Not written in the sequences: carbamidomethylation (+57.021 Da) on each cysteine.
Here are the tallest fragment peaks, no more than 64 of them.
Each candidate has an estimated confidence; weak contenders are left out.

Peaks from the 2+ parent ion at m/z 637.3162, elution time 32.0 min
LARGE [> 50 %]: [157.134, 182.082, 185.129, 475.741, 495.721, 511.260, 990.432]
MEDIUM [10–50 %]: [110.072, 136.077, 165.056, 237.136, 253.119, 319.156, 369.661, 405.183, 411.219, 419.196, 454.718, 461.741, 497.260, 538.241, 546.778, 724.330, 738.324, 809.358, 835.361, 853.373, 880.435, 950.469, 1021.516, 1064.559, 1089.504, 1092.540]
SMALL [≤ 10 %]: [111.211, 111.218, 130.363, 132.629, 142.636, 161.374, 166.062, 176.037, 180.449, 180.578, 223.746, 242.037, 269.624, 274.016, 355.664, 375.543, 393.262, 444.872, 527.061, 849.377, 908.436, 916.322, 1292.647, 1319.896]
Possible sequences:
1) ALVHERDEAAY, 0.99
Formula: C55H84N16O19
Monoisotopic mass: 1272.6099 Da
Explained intensity: 70%
Organism: Homo sapiens
Precursor neutral mass: 1272.618 Da
Order not fixed by the main ion series: A1-L2, R6-D7
Fragment ions: 110.072 -> immonium H, 136.077 -> immonium Y, 157.134 -> a2, 182.082 -> y1, 185.129 -> b2, 237.136 -> int(VH), 253.119 -> y2, 411.219 -> b7^2, 475.741 -> b8^2, 495.721 -> y8^2, 511.260 -> b9^2, 538.241 -> int(HERD), 546.778 -> b10^2, 724.330 -> y6, 835.361 -> y7-H2O, 853.373 -> y7, 950.469 -> b8, 990.432 -> y8, 1021.516 -> b9, 1064.559 -> a10, 1089.504 -> y9, 1092.540 -> b10

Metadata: Sample: Homo sapiens. Fragmentation method: HCD.